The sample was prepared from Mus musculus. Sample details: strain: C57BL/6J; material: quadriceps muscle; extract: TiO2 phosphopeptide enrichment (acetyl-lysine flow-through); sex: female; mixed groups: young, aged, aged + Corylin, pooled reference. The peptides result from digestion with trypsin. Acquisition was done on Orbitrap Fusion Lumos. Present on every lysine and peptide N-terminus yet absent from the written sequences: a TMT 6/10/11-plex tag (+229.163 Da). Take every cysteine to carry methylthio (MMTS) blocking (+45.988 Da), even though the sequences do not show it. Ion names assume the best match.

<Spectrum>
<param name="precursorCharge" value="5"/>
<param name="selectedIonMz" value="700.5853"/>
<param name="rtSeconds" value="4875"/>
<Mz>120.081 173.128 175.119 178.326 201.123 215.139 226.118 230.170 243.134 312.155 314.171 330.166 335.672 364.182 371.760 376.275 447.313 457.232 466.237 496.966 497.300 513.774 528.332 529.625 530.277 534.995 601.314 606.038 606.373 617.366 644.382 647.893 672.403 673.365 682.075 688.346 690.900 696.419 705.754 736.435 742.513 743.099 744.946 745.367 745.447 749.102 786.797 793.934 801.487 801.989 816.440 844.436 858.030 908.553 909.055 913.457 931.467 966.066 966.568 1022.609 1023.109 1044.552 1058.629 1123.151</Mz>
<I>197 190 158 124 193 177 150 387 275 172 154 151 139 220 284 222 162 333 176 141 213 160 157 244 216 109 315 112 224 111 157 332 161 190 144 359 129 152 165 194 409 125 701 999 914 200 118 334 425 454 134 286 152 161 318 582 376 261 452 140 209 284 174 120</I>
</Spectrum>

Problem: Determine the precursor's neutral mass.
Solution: By the relation M = (m/z − 1.00728) × 5, M is 3497.890 Da.

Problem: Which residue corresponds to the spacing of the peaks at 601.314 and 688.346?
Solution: The residue mass of serine (S) is 87.032, which matches the gap of 87.032.

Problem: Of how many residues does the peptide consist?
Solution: The peptide has 28 residues.

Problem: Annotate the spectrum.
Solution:
y1	175.119
y4	742.513
y4^2	371.760
y8^2	606.373
y11^2	793.934
y11^3	529.625
b3	530.277
b4	601.314
b5	688.346
b6	745.367
b7	844.436
b8	931.467
b9	1044.552
y9-98^2	647.893
y10-98^2	696.419
y11-98^2	744.946
y12-98^2	801.487
y13-98^2	858.030
y14-98^2	908.553
y15-98^2	966.066
y16-98^2	1022.609
b8-18	913.457
a7	816.440
internal-SL-28	173.128
internal-SL	201.123
internal-TI	215.139
internal-LE	243.134
internal-LDT-18	312.155
internal-LEA	314.171
internal-LDT	330.166
whole tag	230.170
y11-98^2+i	745.447
y12-98^2+i	801.989
y14-98^2+i	909.055
y15-98^2+i	966.568
y16-98^2+i	1023.109

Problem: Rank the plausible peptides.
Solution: EGNASGVSLLEALDTILPPT[Phospho]RPTDKPLR [95%]

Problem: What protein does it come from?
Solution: Elongation factor 1-alpha 2 (Eef1a2, P62631), residues 220 to 247.

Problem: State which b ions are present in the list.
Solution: b3, b4, b5, b6, b7, b8 and b9.